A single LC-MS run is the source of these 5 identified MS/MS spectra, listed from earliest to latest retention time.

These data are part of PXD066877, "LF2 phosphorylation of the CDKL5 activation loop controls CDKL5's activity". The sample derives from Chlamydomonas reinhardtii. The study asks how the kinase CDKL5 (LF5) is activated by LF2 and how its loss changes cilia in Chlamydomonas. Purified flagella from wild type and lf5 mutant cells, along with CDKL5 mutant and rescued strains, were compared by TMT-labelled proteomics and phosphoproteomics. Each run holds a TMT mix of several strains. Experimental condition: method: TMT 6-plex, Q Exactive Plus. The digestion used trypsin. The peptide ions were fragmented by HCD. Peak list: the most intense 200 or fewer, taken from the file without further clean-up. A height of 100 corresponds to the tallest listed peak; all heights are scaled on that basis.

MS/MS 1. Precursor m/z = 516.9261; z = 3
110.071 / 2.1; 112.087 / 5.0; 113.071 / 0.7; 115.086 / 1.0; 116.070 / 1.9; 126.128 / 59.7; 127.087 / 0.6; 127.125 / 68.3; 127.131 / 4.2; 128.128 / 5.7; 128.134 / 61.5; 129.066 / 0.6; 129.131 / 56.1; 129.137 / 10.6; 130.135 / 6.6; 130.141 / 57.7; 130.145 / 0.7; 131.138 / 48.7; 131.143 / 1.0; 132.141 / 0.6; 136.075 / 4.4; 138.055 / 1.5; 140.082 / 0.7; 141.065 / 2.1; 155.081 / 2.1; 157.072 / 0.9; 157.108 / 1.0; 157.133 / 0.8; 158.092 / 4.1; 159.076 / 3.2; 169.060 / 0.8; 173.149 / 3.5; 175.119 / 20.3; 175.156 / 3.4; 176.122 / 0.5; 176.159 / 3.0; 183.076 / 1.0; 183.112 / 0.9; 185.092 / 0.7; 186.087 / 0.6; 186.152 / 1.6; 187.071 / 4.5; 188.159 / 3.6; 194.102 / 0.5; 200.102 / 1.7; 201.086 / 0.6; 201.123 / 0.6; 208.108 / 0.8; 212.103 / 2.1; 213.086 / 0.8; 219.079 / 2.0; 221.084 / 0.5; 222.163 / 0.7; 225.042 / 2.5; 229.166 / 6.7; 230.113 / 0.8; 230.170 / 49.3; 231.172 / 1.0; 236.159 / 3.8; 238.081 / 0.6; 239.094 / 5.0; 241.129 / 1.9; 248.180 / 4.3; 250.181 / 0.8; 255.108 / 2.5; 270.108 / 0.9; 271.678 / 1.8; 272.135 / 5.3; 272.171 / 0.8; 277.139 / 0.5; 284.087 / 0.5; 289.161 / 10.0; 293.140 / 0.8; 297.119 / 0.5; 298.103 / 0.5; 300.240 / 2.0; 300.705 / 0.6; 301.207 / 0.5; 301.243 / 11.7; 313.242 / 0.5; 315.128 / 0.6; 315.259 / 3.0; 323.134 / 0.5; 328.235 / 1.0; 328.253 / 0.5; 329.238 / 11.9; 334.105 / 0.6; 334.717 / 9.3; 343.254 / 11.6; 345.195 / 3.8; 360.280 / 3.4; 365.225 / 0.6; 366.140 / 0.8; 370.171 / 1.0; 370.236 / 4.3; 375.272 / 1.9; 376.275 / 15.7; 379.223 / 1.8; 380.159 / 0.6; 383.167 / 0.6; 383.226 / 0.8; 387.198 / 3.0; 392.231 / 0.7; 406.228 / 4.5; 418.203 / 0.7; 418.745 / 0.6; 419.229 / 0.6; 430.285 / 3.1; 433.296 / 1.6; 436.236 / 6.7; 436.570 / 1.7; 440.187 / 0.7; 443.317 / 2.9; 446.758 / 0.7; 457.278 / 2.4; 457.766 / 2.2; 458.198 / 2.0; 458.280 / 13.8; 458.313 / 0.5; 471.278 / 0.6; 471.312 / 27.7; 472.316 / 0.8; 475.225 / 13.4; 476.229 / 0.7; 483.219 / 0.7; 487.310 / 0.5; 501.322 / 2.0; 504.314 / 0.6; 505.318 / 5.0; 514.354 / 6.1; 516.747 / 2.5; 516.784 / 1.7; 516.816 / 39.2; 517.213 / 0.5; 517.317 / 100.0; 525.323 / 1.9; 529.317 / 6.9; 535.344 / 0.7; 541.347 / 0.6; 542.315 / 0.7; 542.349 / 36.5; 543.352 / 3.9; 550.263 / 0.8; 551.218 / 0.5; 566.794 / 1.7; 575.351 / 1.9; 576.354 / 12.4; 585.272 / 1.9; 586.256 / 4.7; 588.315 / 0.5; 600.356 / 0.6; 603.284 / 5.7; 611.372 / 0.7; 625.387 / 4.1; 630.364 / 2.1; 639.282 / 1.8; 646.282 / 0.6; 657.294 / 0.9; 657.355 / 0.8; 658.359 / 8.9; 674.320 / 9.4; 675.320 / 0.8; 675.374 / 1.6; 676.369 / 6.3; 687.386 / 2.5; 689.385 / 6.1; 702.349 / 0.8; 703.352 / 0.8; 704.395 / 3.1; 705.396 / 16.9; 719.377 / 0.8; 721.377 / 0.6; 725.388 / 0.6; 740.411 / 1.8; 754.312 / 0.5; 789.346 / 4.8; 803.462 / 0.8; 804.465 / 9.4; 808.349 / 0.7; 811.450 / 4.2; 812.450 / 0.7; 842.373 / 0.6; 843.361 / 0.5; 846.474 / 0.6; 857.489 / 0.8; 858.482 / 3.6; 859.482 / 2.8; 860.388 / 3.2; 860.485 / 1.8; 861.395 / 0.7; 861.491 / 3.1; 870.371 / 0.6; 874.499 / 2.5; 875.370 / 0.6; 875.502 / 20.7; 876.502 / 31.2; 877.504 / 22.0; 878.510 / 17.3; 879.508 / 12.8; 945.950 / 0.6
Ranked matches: {"(+229.16)-LQAM(+15.99)ADAQGENR": 0.99}
Elemental formula: C59[13C]4H106N19[15N]O23S; Cleavages seen: 11 of 11; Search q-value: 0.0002; Protein: Trichohyalin-plectin-homology domain-containing protein (CHLRE_02g073500v5, A0A2K3DZY8)
Identified fragments:
  112.087 R-NH3 immonium
  126.128 reporter
  127.125 reporter
  127.131 reporter
  128.128 reporter
  128.134 reporter
  129.131 reporter
  129.137 reporter
  130.135 reporter
  130.141 reporter
  130.145 reporter
  131.138 reporter
  131.143 reporter
  132.141 reporter M+1
  157.108 y1-H2O
  158.092 y1-NH3
  175.119 y1
  176.122 y1 M+1
  230.170 tag ion
  231.172 tag ion M+1
  272.135 y2-NH3
  289.161 y2
  293.140 y5-H2O++
  315.128 internal DAQ
  315.259 a1
  334.105 internal M(+15.99)AD
  343.254 b1
  418.203 y3
  443.317 a2
  458.198 y4-NH3
  471.312 b2
  472.316 b2 M+1
  475.225 y4
  476.229 y4 M+1
  514.354 a3
  525.323 b3-NH3
  542.349 b3
  543.352 b3 M+1
  585.272 y5-H2O
  586.256 y5-NH3
  603.284 y5
  625.387 b4-CH4SO
  657.294 y6-NH3
  674.320 y6
  675.320 y6 M+1
  689.385 b4
  789.346 y7
  811.450 b6-CH4SO
  812.450 b6-CH4SO M+1
  842.373 y8-H2O
  843.361 y8-NH3
  860.388 y8
  861.395 y8 M+1

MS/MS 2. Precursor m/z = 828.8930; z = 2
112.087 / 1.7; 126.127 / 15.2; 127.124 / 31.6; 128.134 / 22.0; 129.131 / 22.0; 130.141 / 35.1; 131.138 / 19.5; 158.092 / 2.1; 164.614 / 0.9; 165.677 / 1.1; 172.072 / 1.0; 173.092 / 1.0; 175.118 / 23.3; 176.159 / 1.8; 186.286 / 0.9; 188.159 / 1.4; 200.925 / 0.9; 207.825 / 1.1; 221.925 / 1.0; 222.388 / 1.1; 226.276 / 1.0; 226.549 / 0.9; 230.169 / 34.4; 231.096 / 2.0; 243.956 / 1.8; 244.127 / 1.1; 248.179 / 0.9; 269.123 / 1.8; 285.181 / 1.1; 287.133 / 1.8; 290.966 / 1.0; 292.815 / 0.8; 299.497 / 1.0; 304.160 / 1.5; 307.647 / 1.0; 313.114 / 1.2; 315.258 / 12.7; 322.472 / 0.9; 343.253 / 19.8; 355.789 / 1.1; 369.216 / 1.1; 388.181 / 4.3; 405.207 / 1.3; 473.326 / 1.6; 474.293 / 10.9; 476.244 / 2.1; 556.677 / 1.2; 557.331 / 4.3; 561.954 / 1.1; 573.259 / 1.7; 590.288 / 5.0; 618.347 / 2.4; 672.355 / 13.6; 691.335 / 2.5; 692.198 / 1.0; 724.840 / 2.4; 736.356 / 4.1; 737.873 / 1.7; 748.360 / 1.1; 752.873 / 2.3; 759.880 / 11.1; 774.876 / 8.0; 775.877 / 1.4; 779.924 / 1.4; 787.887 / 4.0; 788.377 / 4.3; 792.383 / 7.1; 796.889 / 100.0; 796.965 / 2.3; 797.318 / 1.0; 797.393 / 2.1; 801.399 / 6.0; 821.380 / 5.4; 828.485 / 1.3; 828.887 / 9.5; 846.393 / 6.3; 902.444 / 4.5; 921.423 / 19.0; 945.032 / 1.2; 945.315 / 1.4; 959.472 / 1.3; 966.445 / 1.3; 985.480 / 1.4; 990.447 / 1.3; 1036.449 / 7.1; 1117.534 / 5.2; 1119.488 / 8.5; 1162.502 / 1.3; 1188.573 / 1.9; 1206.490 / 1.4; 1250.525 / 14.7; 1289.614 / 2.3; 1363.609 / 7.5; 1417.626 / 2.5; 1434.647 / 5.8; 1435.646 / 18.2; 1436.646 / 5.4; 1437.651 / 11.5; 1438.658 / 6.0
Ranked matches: {"(+229.16)-LMM(+15.99)DETTNATER": 0.98}
Elemental formula: C63[13C]4H114N17[15N]O26S2; Cleavages seen: 11 of 11; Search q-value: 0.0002
Identified fragments:
  112.087 R-NH3 immonium
  126.127 reporter
  127.124 reporter
  128.134 reporter
  129.131 reporter
  130.141 reporter
  131.138 reporter
  158.092 y1-NH3
  175.118 y1
  230.169 tag ion
  287.133 y2-NH3
  304.160 y2
  315.258 a1
  343.253 b1
  388.181 y3-NH3
  405.207 y3
  474.293 b2
  476.244 y4
  557.331 b3-CH4SO
  573.259 y5-NH3
  590.288 y5
  672.355 b4-CH4SO
  691.335 y6
  736.356 b4
  792.383 y7
  796.889 p-CH4SO++
  797.393 p-CH4SO++ M+1
  801.399 b5-CH4SO
  828.887 p++
  902.444 b6-CH4SO
  921.423 y8
  966.445 b6
  1036.449 y9
  1117.534 b8-CH4SO
  1119.488 y10-CH4SO
  1188.573 b9-CH4SO
  1250.525 y11-CH4SO
  1289.614 b10-CH4SO

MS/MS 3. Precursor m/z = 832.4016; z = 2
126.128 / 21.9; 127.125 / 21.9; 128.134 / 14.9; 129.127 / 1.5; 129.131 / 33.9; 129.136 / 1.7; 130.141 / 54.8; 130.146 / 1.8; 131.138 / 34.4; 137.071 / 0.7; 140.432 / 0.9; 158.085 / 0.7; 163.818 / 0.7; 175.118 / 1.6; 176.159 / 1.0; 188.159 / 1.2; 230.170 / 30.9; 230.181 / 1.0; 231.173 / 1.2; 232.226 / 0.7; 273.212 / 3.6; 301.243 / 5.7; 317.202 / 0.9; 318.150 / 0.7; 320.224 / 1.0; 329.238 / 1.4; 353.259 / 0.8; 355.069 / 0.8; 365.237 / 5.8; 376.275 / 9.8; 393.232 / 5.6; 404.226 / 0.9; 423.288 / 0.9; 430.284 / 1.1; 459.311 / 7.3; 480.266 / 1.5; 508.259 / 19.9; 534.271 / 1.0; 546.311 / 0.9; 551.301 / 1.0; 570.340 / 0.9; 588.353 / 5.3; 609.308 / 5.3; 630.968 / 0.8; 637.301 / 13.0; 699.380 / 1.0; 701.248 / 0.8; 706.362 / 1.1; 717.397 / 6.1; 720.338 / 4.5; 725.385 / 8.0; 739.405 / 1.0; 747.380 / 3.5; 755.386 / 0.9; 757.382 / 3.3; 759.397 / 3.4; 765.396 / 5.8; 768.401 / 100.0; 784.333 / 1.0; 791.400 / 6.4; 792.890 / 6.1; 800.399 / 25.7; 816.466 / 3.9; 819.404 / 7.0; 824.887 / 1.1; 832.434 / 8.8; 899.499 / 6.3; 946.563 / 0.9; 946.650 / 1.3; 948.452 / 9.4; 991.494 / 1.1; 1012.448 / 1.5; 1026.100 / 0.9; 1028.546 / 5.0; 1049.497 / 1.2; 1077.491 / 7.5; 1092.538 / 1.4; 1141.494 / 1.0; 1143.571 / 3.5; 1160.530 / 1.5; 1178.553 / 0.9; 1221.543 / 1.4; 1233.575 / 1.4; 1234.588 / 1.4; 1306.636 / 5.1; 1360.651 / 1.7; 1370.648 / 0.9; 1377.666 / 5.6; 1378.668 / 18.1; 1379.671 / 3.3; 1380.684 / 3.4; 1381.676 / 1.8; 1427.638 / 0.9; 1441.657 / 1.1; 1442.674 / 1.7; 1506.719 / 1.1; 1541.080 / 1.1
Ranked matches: {"(+229.16)-YDEM(+15.99)VEEM(+15.99)K(+229.16)": 0.99}
Elemental formula: C65[13C]8H116N12[15N]2O25S2; Cleavages seen: 7 of 8; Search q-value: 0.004; Protein: 14-3-3-like protein (P52908)
Identified fragments:
  126.128 reporter
  127.125 reporter
  128.134 reporter
  129.127 reporter
  129.131 reporter
  129.136 reporter
  130.141 reporter
  130.146 reporter
  131.138 reporter
  230.170 tag ion
  231.173 tag ion M+1
  365.237 a1
  376.275 y1
  393.232 b1
  459.311 y2-CH4SO
  480.266 a2
  508.259 b2
  588.353 y3-CH4SO
  609.308 a3
  637.301 b3
  717.397 y4-CH4SO
  720.338 b4-CH4SO
  784.333 b4
  800.399 p-CH4SO++
  816.466 y5-CH4SO
  819.404 b5-CH4SO
  948.452 b6-CH4SO
  1012.448 b6
  1077.491 b7-CH4SO
  1092.538 y7-CH4SO
  1141.494 b7

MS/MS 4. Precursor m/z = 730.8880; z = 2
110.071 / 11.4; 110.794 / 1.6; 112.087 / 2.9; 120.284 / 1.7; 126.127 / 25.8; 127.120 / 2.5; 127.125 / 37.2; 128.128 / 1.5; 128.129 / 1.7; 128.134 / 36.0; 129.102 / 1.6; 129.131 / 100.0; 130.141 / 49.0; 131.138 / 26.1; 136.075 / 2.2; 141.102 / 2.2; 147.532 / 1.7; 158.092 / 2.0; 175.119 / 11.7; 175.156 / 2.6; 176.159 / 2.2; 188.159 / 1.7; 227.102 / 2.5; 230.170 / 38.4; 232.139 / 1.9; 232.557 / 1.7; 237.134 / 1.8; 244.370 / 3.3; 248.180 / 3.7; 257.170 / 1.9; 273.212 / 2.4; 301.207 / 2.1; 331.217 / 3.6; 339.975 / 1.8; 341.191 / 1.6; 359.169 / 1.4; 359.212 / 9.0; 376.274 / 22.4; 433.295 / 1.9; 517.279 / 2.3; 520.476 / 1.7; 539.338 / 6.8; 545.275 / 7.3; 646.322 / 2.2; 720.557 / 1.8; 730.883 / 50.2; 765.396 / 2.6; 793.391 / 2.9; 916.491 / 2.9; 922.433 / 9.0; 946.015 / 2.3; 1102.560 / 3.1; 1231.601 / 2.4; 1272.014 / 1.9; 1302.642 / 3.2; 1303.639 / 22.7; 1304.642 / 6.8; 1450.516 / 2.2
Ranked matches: {"(+229.16)-EGETFEYK(+229.16)": 0.99}
Elemental formula: C61[13C]8H103N11[15N]2O21; Cleavages seen: 6 of 7; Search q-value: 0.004; Protein: 3-isopropylmalate dehydrogenase (CHLRE_07g325400v5, A8I7N8)
Identified fragments:
  126.127 reporter
  127.120 reporter
  127.125 reporter
  128.128 reporter
  128.129 reporter
  128.134 reporter
  129.131 reporter
  130.141 reporter
  131.138 reporter
  136.075 Y immonium
  230.170 tag ion
  331.217 a1
  359.212 b1
  376.274 y1
  517.279 a3
  539.338 y2
  545.275 b3
  646.322 b4
  730.883 p++
  765.396 a5
  793.391 b5
  916.491 y5
  922.433 b6
  1102.560 y7

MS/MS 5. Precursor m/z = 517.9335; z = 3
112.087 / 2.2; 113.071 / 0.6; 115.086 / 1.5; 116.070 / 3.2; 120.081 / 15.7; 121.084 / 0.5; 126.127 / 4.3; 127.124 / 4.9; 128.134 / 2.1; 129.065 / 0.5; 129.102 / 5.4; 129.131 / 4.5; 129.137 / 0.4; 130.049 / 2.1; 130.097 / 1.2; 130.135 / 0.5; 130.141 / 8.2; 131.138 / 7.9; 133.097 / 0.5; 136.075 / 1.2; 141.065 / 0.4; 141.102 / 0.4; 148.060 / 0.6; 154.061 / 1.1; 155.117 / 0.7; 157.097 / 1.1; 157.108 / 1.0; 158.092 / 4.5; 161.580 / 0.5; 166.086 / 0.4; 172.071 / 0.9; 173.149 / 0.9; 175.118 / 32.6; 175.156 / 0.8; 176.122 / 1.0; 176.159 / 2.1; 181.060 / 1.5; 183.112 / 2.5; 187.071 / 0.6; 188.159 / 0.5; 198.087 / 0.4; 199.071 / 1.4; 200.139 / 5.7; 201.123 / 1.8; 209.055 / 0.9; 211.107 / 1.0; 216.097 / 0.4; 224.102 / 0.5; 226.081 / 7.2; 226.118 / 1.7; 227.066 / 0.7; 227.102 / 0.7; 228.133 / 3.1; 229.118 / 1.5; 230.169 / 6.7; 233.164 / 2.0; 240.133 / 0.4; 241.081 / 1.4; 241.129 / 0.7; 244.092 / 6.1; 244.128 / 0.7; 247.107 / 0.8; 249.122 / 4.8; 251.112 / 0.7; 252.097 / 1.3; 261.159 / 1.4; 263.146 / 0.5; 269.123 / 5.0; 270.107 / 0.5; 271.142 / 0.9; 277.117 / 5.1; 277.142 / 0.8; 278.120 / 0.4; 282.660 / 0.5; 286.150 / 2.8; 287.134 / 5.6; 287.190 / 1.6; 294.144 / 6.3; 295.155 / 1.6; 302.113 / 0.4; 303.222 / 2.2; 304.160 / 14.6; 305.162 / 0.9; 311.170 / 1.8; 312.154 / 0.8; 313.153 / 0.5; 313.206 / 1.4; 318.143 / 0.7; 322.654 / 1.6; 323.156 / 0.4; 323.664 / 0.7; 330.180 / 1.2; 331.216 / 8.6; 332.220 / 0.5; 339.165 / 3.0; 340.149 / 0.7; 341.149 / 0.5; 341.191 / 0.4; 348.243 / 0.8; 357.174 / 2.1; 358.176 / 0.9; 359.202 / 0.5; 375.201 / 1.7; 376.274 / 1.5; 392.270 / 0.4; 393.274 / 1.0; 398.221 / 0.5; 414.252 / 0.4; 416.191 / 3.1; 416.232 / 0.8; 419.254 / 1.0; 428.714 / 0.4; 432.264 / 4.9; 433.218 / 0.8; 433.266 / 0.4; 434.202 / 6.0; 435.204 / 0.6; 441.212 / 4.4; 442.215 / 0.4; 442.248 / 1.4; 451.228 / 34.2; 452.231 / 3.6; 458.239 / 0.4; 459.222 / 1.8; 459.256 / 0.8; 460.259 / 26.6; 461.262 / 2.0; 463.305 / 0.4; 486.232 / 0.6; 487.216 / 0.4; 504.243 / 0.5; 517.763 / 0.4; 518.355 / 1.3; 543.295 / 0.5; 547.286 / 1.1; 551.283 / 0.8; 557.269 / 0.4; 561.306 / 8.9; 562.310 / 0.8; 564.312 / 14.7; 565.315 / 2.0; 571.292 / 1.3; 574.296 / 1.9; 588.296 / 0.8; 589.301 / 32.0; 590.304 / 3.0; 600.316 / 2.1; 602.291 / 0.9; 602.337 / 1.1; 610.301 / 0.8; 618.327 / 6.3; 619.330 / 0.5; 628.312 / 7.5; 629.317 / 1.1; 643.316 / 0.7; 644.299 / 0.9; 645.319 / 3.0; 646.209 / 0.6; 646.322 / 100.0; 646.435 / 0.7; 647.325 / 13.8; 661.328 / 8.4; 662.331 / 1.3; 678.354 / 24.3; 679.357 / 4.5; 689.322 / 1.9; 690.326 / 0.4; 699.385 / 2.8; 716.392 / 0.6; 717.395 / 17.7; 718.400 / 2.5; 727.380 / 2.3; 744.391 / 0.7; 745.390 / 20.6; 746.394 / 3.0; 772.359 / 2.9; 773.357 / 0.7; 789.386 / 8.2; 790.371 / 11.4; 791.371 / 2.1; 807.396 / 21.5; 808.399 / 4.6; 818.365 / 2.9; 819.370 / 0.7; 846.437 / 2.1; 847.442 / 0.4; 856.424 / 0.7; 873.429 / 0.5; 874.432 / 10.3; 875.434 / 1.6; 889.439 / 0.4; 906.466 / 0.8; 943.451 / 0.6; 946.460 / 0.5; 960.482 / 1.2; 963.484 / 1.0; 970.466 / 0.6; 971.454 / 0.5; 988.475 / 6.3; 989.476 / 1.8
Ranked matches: {"(+229.16)-TEEGVENLFER": 0.99}
Elemental formula: C64[13C]4H107N16[15N]O24; Cleavages seen: 10 of 10; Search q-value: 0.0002; Protein: methylenetetrahydrofolate reductase (NADH) (CHLRE_10g433600v5, A0A2K3DA10)
Identified fragments:
  112.087 R-NH3 immonium
  120.081 F immonium
  121.084 F immonium M+1
  126.127 reporter
  127.124 reporter
  128.134 reporter
  129.102 internal GV-CO
  129.131 reporter
  129.137 reporter
  130.135 reporter
  130.141 reporter
  131.138 reporter
  157.097 internal GV
  157.108 y1-H2O
  158.092 y1-NH3
  175.118 y1
  176.122 y1 M+1
  187.071 internal EG
  200.139 internal NL-CO
  201.123 internal VE-CO
  211.107 internal VE-H2O
  216.097 internal EN-CO
  226.081 internal EN-H2O
  226.118 y3++
  228.133 internal NL
  229.118 internal VE
  230.169 tag ion
  233.164 internal LF-CO
  244.092 internal EN
  249.122 internal FE-CO
  261.159 internal LF
  277.117 internal FE
  278.120 internal FE M+1
  282.660 y4++
  286.150 y2-H2O
  287.134 y2-NH3
  303.222 a1
  304.160 y2
  305.162 y2 M+1
  331.216 b1
  332.220 b1 M+1
  339.165 internal ENL-H2O
  357.174 internal ENL
  358.176 internal ENL M+1
  375.201 internal NLF
  432.264 a2
  433.218 y3-H2O
  433.266 a2 M+1
  434.202 y3-NH3
  435.204 y3-NH3 M+1
  442.248 b2-H2O
  451.228 y3
  452.231 y3 M+1
  460.259 b2
  461.262 b2 M+1
  504.243 internal ENLF
  547.286 y4-NH3
  561.306 a3
  562.310 a3 M+1
  564.312 y4
  565.315 y4 M+1
  571.292 b3-H2O
  589.301 b3
  590.304 b3 M+1
  618.327 a4
  619.330 a4 M+1
  628.312 b4-H2O
  629.317 b4-H2O M+1
  646.322 b4
  647.325 b4 M+1
  661.328 y5-NH3
  662.331 y5-NH3 M+1
  678.354 y5
  679.357 y5 M+1
  717.395 a5
  718.400 a5 M+1
  727.380 b5-H2O
  745.390 b5
  746.394 b5 M+1
  789.386 y6-H2O
  790.371 y6-NH3
  791.371 y6-NH3 M+1
  807.396 y6
  808.399 y6 M+1
  846.437 a6
  847.442 a6 M+1
  856.424 b6-H2O
  874.432 b6
  875.434 b6 M+1
  889.439 y7-NH3
  906.466 y7
  946.460 y8-NH3
  960.482 a7
  963.484 y8
  970.466 b7-H2O
  971.454 b7-NH3
  988.475 b7
  989.476 b7 M+1